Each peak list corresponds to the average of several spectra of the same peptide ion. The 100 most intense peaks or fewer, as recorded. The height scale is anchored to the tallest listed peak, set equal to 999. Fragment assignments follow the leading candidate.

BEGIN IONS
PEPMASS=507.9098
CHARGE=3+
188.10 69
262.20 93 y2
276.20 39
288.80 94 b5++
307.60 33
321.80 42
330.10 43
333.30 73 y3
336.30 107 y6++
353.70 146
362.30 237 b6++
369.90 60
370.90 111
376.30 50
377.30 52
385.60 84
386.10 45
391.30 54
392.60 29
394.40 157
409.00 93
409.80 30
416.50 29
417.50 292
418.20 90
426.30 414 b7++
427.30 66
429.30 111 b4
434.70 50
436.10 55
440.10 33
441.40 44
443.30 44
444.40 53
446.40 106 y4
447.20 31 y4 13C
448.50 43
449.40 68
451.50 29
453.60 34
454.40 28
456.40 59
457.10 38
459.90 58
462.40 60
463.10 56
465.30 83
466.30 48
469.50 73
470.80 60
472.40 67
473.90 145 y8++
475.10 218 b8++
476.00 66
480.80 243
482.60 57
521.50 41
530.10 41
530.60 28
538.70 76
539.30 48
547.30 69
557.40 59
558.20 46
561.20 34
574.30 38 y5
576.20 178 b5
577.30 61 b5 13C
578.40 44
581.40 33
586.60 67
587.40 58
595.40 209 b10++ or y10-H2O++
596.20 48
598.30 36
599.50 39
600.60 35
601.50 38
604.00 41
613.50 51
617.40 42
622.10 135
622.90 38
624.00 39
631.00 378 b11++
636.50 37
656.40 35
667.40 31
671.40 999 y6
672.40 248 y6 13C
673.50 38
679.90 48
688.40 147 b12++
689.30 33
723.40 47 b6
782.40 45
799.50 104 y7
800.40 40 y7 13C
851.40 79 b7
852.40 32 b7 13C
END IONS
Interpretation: RTGNM(ox)M(ox)QPQLADK
Match confidence: very high
Modified residues: oxidation on M5 and oxidation on M6
Monoisotopic mass: 1520.7075 Da
Intensity explained: 48%
Order taken from the database: R1-N4

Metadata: Organism(s): Escherichia coli. Peptide fragmentation: CID. The fragment scans are low resolution (about ±0.5 m/z).